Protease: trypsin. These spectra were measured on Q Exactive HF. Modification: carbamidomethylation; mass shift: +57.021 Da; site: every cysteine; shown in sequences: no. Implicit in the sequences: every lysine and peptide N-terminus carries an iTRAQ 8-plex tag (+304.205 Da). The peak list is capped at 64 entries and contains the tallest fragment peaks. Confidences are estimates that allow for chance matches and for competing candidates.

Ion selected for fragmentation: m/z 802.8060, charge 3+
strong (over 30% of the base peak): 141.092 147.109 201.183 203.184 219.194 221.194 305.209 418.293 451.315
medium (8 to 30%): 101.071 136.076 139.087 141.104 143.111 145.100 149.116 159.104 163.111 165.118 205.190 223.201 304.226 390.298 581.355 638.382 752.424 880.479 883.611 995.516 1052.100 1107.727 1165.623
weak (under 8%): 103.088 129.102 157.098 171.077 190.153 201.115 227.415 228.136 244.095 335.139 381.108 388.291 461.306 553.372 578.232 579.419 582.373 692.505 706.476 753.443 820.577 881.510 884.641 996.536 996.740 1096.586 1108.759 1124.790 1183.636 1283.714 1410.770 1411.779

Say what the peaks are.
{"y1": 451.315, "y2": 883.611, "b1": 418.293, "b2": 581.355, "b3": 638.382, "b4": 752.424, "b5": 880.479, "b6": 995.516, "y4-17": 1107.727, "a1": 390.298, "a2": 553.372, "imm. Q": 101.071, "imm. Y": 136.076, "cleaved tag": 305.209}

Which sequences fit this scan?
IYGNQDTSVQLKK
Posterior probability: 0.99

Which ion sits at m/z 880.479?
You are looking at b5 at m/z 880.479, which corresponds to the first 5 residues (IYGNQ), charge 1+.

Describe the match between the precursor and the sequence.
Error in ppm: -3.5 (calculated m/z 802.8088).